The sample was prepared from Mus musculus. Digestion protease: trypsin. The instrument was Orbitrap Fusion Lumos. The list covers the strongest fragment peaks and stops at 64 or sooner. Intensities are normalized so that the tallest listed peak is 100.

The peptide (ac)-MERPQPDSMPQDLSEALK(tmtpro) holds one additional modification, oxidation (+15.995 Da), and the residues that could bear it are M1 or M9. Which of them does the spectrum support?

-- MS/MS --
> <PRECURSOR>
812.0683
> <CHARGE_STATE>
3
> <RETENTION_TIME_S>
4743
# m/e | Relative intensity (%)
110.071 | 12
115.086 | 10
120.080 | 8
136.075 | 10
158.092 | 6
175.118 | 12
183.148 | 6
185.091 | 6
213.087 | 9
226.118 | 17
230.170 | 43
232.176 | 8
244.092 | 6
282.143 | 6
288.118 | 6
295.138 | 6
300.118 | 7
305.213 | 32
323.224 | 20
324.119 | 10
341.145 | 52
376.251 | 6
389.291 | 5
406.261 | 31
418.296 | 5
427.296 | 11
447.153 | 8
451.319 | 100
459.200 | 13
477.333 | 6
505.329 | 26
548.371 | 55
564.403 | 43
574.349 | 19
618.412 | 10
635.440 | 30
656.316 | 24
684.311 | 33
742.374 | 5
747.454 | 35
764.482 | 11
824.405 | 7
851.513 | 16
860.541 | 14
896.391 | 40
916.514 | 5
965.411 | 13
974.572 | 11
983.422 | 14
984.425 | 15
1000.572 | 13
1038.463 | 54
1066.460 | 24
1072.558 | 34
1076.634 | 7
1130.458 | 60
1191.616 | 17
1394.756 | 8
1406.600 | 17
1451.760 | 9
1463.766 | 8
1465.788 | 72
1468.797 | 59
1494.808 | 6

Answer: M9 ((ac)-MERPQPDSM(ox)PQDLSEALK(tmtpro)). Evidence: b(3) at 459.200, b(5) at 684.311 and b(7) at 896.391. Fits M9. Does not fit M1.

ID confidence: 99%
Identified fragments: {"451.319": "y(1)", "564.403": "y(2)", "635.440": "y(3)", "764.482": "y(4)", "851.513": "y(5)", "1451.760": "y(10)", "459.200": "b(3)", "684.311": "b(5)", "896.391": "b(7)", "983.422": "b(8)", "1130.458": "b(9)", "618.412": "y(3)-NH3", "747.454": "y(4)-NH3", "965.411": "b(8)-H2O", "1066.460": "b(9)-CH4SO", "1406.600": "b(12)-CH4SO", "656.316": "a(5)", "288.118": "internal-SEA", "300.118": "internal-PDS", "341.145": "internal-QPD", "447.153": "internal-PDSM(ox)", "305.213": "cleaved tag", "984.425": "b(8) M+1"}